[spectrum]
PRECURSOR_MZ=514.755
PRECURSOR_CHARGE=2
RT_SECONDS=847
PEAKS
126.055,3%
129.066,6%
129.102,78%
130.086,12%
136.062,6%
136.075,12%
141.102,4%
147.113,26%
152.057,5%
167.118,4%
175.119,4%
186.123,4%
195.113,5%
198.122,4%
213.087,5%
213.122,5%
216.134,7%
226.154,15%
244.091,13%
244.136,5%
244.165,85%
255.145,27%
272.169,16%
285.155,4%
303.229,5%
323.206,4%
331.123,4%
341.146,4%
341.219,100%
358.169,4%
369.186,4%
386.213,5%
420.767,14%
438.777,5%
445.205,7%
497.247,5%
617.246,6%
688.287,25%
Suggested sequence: AGDSKNDPPK
Posterior probability: 0.99
Modified residues: none | Calculated monoisotopic mass: 1027.4934 Da | Share of listed intensity explained: 74% | Backbone bonds with an ion: 6 of 9 | Order not shown by the fragments: A1-G2, K5-D7
Ion assignments:
mz,ion
129.066,b2
129.102,y1-H2O
130.086,y1-NH3
147.113,y1
167.118,internal-PP-CO
195.113,internal-PP
198.122,internal-SK-H2O
213.087,internal-DP
216.134,internal-SK
226.154,y2-H2O
244.091,b3
244.165,y2
323.206,y3-H2O
331.123,b4
341.219,y3
358.169,internal-KND
445.205,internal-DSKN
688.287,b7

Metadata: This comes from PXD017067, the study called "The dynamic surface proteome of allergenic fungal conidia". Sample conditions: organism: Alternaria alternata; material: resting conidia. The digesting enzyme was trypsin. The mass spectrometer used for acquisition was Q Exactive.